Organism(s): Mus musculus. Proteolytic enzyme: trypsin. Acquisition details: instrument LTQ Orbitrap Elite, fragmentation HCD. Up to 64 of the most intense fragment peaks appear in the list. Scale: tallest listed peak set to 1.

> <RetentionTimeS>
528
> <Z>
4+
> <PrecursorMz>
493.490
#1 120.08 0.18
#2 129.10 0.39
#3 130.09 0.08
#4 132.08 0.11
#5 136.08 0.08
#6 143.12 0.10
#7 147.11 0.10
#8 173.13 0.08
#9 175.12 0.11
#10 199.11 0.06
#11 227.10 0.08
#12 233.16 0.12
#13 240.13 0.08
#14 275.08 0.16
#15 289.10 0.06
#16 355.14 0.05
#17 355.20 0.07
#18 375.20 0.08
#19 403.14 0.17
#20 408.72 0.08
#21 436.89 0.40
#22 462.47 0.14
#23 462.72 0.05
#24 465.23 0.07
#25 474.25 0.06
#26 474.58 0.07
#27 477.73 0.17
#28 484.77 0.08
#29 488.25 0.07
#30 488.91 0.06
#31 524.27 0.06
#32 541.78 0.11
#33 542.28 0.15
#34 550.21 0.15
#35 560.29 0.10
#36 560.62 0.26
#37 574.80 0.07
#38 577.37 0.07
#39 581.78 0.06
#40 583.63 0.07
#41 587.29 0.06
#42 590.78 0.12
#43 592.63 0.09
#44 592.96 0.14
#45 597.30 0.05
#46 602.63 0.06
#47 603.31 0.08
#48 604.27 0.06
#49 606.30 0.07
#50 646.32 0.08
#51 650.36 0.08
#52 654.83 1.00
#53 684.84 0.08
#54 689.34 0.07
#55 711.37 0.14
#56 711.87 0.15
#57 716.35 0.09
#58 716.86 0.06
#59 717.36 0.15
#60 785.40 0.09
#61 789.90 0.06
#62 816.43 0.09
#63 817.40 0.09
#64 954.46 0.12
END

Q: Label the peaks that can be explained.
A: 120.08 is imm F, 129.10 is y1-H2O, 130.09 is y1-NH3, 147.11 is y1, 199.11 is internal PE-CO, 227.10 is internal PE, 275.08 is b2, 289.10 is internal C(cam)Q, 355.20 is y3-H2O, 403.14 is b3, 436.89 is y10^3, 474.58 is y11^3, 477.73 is y7^2, 541.78 is y8^2, 542.28 is y8^2+i, 550.21 is b4, 606.30 is y9^2, 654.83 is y10^2, 689.34 is y5, 711.37 is y11^2, 711.87 is y11^2+i, 817.40 is y6, 954.46 is y7

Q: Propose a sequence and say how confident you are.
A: NC(cam)QFLPEKHQC(cam)RPEK - high, 99%

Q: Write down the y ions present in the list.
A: y1, y5, y6, y7, y8, y9, y10 and y11.

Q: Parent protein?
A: Disintegrin and metalloproteinase domain-containing protein 32 (Adam32, Q8K410), residues 444 to 458.

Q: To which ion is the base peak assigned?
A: The identity of the m/z 654.83 peak is y10^2: the last 10 residues (PEKHQCRPEK), charge 2+.

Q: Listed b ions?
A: b2, b3 and b4.